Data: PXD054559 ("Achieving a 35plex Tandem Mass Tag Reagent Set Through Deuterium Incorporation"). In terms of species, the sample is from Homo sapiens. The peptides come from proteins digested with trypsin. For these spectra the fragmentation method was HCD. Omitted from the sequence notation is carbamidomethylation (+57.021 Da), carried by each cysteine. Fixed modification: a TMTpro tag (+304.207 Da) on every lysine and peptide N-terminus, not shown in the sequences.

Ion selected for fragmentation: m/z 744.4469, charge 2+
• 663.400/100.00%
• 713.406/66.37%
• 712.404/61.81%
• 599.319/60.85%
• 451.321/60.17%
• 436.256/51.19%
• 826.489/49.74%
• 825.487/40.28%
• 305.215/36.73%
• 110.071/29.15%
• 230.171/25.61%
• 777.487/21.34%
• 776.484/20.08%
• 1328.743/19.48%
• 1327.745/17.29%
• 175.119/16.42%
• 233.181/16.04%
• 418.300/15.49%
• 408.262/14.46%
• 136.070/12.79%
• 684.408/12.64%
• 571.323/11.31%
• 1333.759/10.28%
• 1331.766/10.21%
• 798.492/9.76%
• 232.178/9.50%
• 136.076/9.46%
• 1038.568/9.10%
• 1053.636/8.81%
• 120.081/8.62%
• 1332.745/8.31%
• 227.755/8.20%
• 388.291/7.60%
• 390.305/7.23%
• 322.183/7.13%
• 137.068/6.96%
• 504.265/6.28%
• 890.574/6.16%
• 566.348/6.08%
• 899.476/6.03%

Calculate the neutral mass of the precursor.
M = (m/z − 1.00728) × 2 = 1486.879 Da.

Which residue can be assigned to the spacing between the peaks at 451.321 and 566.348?
Gap 115.027: aspartate (D), residue mass 115.027.

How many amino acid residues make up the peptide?
Residues: 7.

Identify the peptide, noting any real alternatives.
MYLLPDK [0.99]

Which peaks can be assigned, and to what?
| m/z | ion |
|---|---|
| 136.08 | imm. Y |
| 305.22 | tag ion |
| 408.26 | a1 |
| 436.26 | b1 |
| 451.32 | y1 |
| 566.35 | y2 |
| 571.32 | a2 |
| 599.32 | b2 |
| 663.40 | y3 |
| 684.41 | a3 |
| 712.40 | b3 |
| 776.48 | y4 |
| 825.49 | b4 |

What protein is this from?
Extended synaptotagmin-2 (ESYT2, A0FGR8), residues 827 to 833.

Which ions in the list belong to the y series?
y1, y2, y3 and y4.